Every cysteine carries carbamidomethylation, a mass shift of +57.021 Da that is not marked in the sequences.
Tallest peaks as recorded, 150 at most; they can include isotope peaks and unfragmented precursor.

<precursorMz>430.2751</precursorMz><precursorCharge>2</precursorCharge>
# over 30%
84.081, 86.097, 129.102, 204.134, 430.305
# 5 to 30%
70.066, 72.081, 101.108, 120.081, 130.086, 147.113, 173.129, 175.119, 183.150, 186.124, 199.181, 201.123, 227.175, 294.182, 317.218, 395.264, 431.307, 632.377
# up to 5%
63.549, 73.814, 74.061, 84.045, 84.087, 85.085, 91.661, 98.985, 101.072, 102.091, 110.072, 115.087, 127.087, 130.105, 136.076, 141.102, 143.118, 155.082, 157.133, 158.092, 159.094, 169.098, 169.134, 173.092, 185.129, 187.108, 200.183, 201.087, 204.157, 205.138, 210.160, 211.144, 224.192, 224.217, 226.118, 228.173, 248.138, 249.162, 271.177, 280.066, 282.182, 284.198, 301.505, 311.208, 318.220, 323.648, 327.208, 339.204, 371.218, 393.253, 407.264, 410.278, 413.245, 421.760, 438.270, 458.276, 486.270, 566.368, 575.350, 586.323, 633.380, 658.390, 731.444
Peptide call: KVGPALFK
Reliability: 99%
Modified residues: none; Error: +3.4 ppm; Share of listed intensity explained: 38%; Cleavages seen: 6 of 7; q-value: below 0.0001; Organism: Streptomyces peucetius; Precursor neutral mass: 858.536 Da
Fragment annotation:
m/z 147.11: y1
m/z 294.18: y2
m/z 407.26: y3
m/z 575.35: y5
m/z 632.38: y6
m/z 731.44: y7
m/z 228.17: b2
m/z 566.37: b6
m/z 129.10: y1-H2O
m/z 130.09: y1-NH3
m/z 210.16: b2-H2O
m/z 211.14: b2-NH3
m/z 101.11: a1
m/z 421.76: precursor-NH3²⁺
m/z 226.12: int GPA
m/z 282.18: int PAL
m/z 339.20: int GPAL
m/z 70.07: immonium P
m/z 72.08: immonium V
m/z 84.08: immonium K-NH3
m/z 86.10: immonium L/I
m/z 120.08: immonium F
m/z 85.09: immonium K-NH3 M+1
m/z 130.11: y1-H2O M+1
m/z 633.38: y6 M+1

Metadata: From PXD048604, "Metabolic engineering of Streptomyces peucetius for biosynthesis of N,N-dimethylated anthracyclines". Sample source (organism): Streptomyces peucetius subsp. caesius. Proteins were digested with trypsin. Recorded with HCD fragmentation (instrument: Q Exactive HF).